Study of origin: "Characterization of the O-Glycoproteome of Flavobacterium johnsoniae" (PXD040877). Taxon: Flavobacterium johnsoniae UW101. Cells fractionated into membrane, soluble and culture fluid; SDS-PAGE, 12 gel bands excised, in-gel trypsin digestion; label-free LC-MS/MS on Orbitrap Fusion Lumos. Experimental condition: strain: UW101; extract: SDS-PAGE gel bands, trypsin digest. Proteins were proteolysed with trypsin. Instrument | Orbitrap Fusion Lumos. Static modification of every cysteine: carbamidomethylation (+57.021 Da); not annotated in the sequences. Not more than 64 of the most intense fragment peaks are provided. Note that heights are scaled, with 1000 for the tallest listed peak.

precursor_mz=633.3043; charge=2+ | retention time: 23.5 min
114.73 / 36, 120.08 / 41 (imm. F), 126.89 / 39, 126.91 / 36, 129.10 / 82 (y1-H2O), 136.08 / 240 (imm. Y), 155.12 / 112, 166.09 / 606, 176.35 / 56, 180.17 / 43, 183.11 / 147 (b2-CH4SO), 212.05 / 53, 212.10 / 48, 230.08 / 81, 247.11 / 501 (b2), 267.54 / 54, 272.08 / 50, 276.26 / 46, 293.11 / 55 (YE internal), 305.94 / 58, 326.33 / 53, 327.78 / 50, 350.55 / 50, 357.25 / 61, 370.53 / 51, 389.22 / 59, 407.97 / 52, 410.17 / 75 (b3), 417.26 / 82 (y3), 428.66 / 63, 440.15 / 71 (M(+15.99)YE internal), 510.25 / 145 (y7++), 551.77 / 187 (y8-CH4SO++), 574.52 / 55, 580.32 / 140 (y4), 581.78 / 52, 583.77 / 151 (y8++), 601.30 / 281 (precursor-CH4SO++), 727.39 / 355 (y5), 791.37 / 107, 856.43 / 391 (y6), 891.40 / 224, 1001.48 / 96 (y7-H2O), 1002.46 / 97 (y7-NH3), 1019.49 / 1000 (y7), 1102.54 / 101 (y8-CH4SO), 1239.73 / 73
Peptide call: VM(+15.99)YEFYNRK [99%]
Elemental formula: C58H84N14O16S | Theoretical neutral mass: 1264.5910 Da | Cleavages seen: 6 of 8 | Order taken from the database: N7-K9